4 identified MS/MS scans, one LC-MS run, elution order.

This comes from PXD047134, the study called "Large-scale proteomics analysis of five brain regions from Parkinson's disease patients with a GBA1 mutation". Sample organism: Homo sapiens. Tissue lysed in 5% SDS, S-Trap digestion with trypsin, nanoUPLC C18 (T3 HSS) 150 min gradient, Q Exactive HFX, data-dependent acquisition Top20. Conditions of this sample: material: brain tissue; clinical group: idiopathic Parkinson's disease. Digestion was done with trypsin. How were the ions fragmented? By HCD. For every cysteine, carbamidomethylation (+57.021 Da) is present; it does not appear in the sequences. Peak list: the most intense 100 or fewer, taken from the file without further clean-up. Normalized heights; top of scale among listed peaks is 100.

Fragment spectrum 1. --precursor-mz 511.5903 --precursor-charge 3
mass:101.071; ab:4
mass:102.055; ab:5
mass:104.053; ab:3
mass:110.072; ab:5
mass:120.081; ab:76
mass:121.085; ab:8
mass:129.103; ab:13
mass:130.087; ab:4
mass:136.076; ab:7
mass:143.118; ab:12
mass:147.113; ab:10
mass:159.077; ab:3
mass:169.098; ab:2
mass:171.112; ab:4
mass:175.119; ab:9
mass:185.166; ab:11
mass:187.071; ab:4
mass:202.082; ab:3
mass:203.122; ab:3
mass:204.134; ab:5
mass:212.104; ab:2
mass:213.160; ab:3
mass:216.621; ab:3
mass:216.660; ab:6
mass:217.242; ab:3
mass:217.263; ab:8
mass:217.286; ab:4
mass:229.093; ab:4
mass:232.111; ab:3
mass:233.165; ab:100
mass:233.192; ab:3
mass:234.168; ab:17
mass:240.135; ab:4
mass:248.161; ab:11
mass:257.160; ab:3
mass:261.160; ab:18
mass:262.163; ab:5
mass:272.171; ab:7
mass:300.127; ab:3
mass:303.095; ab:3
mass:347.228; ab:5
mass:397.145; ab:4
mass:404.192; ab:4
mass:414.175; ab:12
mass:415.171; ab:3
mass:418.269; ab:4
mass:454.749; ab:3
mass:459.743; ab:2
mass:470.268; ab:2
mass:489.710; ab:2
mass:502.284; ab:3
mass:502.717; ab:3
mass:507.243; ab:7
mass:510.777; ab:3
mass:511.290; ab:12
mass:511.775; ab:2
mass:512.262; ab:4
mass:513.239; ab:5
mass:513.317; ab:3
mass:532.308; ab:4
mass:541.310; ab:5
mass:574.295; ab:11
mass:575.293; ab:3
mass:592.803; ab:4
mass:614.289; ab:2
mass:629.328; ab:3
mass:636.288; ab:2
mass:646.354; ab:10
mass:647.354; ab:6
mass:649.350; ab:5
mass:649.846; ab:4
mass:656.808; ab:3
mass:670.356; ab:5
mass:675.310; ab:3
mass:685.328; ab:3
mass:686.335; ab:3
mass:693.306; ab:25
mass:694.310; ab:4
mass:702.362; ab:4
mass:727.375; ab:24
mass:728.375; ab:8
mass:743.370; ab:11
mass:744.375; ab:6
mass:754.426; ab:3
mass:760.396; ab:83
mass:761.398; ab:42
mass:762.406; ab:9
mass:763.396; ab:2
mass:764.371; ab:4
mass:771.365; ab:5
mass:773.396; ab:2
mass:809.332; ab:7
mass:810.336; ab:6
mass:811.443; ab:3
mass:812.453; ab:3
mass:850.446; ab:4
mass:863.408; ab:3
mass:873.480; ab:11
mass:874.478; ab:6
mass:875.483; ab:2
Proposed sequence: LREAAEGLGEDSTGK (highly likely)
Formula: C62H105N19O26; Monoisotopic mass: 1531.7478 Da; Precursor mass error: +0.8 ppm; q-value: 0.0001; From protein: CRACD-like protein (CRACDL, Q6NV74); Protein's organism: Homo sapiens
Labelled peaks:
immonium E: 102.055
y1-18: 129.103
y1-17: 130.087
y1: 147.113
y2: 204.134
b4: 470.268
y5: 507.243
a5: 513.317
b5: 541.310
y6: 636.288
b13-17(2+): 656.808
b6: 670.356
b14-17(2+): 685.328
y7: 693.306
y7 13C: 694.310
b7: 727.375
b7 13C: 728.375
y9: 863.408
Looks chimeric with: FINNNAVTK, charge 2, m/z 510.78; its peaks: y2 248.161, b2 261.160, y3 347.228, y4 418.269, y5 532.308, y6 646.354, y7 760.396, b7 773.396, y8 873.480

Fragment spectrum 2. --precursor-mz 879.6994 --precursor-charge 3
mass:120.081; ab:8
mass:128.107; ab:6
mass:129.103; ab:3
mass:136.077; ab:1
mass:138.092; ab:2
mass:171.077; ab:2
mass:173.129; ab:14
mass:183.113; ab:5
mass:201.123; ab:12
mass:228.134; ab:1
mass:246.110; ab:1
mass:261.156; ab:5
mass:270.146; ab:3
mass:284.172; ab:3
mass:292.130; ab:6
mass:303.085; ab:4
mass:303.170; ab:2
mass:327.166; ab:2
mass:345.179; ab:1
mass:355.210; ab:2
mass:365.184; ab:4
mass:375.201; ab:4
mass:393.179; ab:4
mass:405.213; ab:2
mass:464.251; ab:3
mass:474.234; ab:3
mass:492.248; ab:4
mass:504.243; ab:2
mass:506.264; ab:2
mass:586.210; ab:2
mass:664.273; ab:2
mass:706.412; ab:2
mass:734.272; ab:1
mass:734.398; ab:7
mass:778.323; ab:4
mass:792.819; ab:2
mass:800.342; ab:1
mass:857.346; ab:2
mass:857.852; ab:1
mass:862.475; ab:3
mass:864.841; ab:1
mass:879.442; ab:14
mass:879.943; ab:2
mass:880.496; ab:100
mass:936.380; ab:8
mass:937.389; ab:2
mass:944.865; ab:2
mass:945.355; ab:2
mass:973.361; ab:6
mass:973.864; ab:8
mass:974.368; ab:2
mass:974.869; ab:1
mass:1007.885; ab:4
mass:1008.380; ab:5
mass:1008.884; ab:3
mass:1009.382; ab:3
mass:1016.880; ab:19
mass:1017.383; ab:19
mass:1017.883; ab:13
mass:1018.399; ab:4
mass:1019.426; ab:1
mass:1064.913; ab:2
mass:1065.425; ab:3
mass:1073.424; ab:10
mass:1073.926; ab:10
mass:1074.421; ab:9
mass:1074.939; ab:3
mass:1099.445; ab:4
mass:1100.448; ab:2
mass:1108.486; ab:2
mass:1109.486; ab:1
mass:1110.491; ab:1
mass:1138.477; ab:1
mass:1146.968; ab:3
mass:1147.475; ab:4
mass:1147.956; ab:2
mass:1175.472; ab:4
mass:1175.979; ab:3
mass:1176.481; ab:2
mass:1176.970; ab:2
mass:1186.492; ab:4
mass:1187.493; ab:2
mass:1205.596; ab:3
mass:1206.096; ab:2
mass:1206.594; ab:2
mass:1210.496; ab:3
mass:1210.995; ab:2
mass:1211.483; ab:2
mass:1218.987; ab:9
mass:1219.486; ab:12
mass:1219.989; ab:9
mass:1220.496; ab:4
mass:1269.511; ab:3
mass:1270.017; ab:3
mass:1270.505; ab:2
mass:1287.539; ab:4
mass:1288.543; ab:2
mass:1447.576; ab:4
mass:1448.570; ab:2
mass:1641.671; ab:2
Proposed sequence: VTSGFISGCSGHCTSYGTNCENGGK (almost certain)
Formula: C105H161N33O41S3; Monoisotopic mass: 2636.0690 Da; Precursor mass error: +2.8 ppm; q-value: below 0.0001; From protein: Contactin-associated protein-like 2 (CNTNAP2, Q9UHC6); Protein's organism: Homo sapiens
Labelled peaks:
immonium F: 120.081
y1-18: 129.103
immonium Y: 136.077
a2: 173.129
b2-18: 183.113
b2: 201.123
int TSG: 246.110
y3: 261.156
b3-18: 270.146
int SGF: 292.130
b4-18: 327.166
b4: 345.179
y4: 375.201
int TSGF: 393.179
int SGFI: 405.213
a5: 464.251
b5-18: 474.234
b5: 492.248
y5: 504.243
y6: 664.273
y7: 778.323
y14(2+): 792.819
y16(2+): 864.841
y9: 936.380
y9 13C: 937.389
y17(2+): 944.865
y18(2+): 973.361
y18(2+) 13C: 973.864
y18(2+) 13C2: 974.368
y18(2+) 13C3: 974.869
y19-18(2+): 1007.885
y19-17(2+): 1008.380
y19-17(2+) 13C: 1008.884
y19-17(2+) 13C2: 1009.382
y19(2+): 1016.880
y19(2+) 13C: 1017.383
y19(2+) 13C2: 1017.883
y20(2+): 1073.424
y20(2+) 13C: 1073.926
y20(2+) 13C2: 1074.421
y10: 1099.445
y10 13C: 1100.448
y21(2+): 1146.968
y21(2+) 13C: 1147.475
y22(2+): 1175.472
y22(2+) 13C: 1175.979
y22(2+) 13C2: 1176.481
y11: 1186.492
y11 13C: 1187.493
y23-17(2+): 1210.496
y23-17(2+) 13C: 1210.995
y23(2+): 1218.987
y23(2+) 13C: 1219.486
y23(2+) 13C2: 1219.989
y23(2+) 13C3: 1220.496
y24(2+): 1269.511
y24(2+) 13C: 1270.017
y12: 1287.539
y12 13C: 1288.543
y13: 1447.576
y13 13C: 1448.570
y15: 1641.671

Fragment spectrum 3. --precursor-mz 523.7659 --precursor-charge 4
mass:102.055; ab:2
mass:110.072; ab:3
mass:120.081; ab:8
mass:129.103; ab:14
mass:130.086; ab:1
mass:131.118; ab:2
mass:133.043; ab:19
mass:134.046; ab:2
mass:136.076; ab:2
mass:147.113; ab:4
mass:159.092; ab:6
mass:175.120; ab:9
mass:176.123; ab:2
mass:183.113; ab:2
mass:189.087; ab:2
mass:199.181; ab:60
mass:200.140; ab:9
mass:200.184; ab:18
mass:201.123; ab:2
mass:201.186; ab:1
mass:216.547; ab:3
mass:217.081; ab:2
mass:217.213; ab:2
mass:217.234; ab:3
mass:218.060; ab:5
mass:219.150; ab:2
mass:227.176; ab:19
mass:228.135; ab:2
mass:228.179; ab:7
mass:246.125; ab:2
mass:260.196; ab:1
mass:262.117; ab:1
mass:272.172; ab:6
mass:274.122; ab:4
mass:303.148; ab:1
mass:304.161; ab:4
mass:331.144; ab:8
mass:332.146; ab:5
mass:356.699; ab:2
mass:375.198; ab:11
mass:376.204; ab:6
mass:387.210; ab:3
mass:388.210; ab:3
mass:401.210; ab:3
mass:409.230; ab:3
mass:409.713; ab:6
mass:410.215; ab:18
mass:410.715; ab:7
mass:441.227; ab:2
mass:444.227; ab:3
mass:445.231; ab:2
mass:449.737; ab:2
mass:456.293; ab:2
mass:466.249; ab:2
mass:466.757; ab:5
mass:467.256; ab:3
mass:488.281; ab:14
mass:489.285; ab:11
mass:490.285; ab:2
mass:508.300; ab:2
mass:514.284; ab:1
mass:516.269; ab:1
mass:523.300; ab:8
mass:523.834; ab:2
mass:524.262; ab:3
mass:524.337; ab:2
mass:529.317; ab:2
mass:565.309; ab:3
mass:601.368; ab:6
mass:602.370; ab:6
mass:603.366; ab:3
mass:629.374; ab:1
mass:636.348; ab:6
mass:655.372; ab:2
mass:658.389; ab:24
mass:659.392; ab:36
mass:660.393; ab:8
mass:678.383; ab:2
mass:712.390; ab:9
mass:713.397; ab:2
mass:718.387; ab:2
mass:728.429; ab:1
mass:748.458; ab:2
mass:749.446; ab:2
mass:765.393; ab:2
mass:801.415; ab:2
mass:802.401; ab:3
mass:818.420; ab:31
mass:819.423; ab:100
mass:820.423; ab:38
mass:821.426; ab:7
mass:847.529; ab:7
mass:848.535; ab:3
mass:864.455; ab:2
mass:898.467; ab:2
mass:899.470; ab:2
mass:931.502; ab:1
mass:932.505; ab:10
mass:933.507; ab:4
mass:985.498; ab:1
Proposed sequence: VPRPDALDNESWGFVHPR (highly likely)
Formula: C94H138N28O27; Monoisotopic mass: 2091.0286 Da; Precursor mass error: +2.8 ppm; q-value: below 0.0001; From protein: Reticulophagy regulator 3 (RETREG3, Q86VR2); Protein's organism: Homo sapiens
Labelled peaks:
immonium E: 102.055
immonium H: 110.072
immonium F: 120.081
immonium W: 159.092
y1: 175.120
y1 13C: 176.123
y2: 272.172
y6(2+): 356.699
y3: 409.230
y7-17(2+): 441.227
y7(2+): 449.737
y4-18: 490.285
y4: 508.300
b5: 565.309
b6: 636.348
y5: 655.372
y6: 712.390
y6 13C: 713.397
b8: 864.455
y7: 898.467
y7 13C: 899.470
y8: 985.498
Looks chimeric with: LLCGLLAER, charge 2, m/z 522.80; its peaks: b2 227.176, y2 304.161, y3 375.198, b4 444.227, y4 488.281, y5 601.368, y6 658.389, y7 818.420, y8 931.502

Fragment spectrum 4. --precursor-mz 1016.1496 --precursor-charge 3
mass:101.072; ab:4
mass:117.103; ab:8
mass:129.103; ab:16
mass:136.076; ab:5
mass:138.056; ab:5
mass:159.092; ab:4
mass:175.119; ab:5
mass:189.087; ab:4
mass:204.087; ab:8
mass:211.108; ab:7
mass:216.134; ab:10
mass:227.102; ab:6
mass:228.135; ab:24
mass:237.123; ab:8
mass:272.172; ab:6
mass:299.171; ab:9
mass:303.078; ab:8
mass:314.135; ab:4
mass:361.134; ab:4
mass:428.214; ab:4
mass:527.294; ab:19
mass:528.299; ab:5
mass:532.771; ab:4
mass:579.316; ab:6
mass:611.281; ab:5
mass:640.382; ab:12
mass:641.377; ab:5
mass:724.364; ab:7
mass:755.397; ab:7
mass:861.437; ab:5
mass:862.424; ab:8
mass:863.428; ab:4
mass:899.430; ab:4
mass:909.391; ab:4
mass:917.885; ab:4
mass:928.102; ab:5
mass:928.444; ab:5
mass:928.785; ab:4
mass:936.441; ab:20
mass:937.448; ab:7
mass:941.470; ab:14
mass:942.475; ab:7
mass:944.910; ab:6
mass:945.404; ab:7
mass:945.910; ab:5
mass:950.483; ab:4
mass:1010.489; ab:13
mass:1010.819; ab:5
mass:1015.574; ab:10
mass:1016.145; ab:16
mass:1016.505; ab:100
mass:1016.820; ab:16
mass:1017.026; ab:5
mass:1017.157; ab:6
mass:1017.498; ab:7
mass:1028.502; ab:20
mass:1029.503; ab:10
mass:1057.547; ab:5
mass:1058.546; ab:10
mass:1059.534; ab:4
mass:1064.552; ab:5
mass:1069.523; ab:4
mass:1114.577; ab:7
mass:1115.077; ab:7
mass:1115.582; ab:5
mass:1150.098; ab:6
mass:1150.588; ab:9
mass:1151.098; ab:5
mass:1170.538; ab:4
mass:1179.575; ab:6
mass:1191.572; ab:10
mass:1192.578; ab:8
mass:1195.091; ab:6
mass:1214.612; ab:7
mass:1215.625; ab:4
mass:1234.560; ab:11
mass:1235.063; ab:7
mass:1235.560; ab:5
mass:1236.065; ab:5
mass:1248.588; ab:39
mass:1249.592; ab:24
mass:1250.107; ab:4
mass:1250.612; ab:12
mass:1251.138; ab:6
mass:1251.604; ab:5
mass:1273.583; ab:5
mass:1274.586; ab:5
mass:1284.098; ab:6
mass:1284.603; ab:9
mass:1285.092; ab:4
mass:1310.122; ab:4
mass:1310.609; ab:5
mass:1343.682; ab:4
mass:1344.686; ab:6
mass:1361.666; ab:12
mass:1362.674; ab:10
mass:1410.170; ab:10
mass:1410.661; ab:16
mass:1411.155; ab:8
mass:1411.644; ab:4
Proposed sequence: TYSKVESDLLDQEEMVDKPDIGSYER (highly likely)
Formula: C130H204N32O50S; Monoisotopic mass: 3045.4125 Da; Precursor mass error: +4.8 ppm; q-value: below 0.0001; From protein: DmX-like protein 2 (DMXL2, Q8TDJ6); Protein's organism: Homo sapiens
Labelled peaks:
immonium Q: 101.072
immonium Y: 136.076
y1: 175.119
a2: 237.123
y9(2+): 532.771
b5: 579.316
y5: 611.281
y6: 724.364
y8: 936.441
y8 13C: 937.448
precursor(3+): 1016.145
y9: 1064.552
y10: 1179.575
y21(2+): 1234.560
y21(2+) 13C: 1235.063
y21(2+) 13C2: 1235.560
y21(2+) 13C3: 1236.065
y22(2+): 1284.098
y22(2+) 13C: 1284.603
b12-18: 1361.666
b12-18 13C: 1362.674
Looks chimeric with: VQAENDFGKGPEPESVIGYSGEDLPSAPR, charge 3, m/z 1015.82; its peaks: b2 228.135, y2 272.172, b3 299.171, b4 428.214, y5 527.294, y6 640.382, y9 941.470, y10 1028.502, y11 1191.572, y12 1248.588